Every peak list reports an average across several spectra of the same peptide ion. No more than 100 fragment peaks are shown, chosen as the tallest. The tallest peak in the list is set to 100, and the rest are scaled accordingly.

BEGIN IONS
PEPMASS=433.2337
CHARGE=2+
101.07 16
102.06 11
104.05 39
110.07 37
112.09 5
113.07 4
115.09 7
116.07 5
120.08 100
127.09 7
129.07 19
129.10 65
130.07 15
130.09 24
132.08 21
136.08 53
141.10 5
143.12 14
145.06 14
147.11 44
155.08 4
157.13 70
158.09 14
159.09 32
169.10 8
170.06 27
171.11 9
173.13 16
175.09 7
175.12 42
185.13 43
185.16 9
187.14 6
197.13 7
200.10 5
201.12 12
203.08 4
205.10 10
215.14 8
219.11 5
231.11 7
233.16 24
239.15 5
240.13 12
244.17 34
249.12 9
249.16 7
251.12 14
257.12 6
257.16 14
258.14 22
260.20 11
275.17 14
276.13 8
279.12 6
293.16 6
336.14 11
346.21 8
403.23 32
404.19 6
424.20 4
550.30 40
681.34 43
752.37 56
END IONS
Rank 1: LAMFGAQK, very high
Molecular formula: C39H64N10O10S
Bond coverage: 7 of 7
From protein: Nitrite reductase (NADH) large subunit (nirB, P08201)
Location: 603-610
Taxon: Escherichia coli
Order not fixed by the main ion series: none
Interpreted peaks:
y(1): 147.11
y(2): 275.17
y(3): 346.21
y(4): 403.23
y(5): 550.30
y(6): 681.34
y(7): 752.37
b(2): 185.13
y(1)-H2O: 129.10
y(1)-NH3: 130.09
y(2)-H2O: 257.16
y(2)-NH3: 258.14
a(2): 157.13
int GA: 129.07
int AM-CO: 175.09
int AQ: 200.10
int AM: 203.08
int FG: 205.10
int MF-CO: 251.12
int GAQ: 257.12
int FGA: 276.13
int MF: 279.12
int MFG: 336.14
int FGAQ: 404.19
imm(Q): 101.07
imm(M): 104.05
imm(F): 120.08

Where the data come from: The material is from Escherichia coli. The method of fragmentation was HCD.